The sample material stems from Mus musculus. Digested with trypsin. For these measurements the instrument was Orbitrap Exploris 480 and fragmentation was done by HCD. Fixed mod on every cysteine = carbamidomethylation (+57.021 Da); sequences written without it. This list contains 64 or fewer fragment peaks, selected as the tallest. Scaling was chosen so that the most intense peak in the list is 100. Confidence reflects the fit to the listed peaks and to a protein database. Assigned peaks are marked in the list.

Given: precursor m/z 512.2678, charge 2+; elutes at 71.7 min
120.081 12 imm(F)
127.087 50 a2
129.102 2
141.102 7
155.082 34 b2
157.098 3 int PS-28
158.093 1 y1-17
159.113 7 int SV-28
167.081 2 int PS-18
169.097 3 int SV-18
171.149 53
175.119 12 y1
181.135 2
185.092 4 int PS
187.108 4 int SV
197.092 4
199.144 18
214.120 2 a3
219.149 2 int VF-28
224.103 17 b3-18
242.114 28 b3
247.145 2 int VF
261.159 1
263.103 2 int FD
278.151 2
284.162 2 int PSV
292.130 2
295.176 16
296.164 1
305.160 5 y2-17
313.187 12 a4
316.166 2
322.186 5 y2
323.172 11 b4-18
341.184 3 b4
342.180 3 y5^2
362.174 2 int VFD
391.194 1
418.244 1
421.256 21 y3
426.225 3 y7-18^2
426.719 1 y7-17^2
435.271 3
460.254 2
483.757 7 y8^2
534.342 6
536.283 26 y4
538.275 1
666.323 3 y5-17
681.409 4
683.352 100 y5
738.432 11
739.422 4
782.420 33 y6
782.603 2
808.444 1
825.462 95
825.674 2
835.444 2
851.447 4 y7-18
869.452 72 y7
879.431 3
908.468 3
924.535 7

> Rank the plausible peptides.
GPSVFDVFR [0.99]

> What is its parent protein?
Neutral alpha-glucosidase AB (Ganab, Q8BHN3), residues 369 to 377.

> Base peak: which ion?
m/z 683.352 is identified as y5, representing the last 5 residues (FDVFR), charge 1+.

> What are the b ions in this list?
b2, b3 and b4.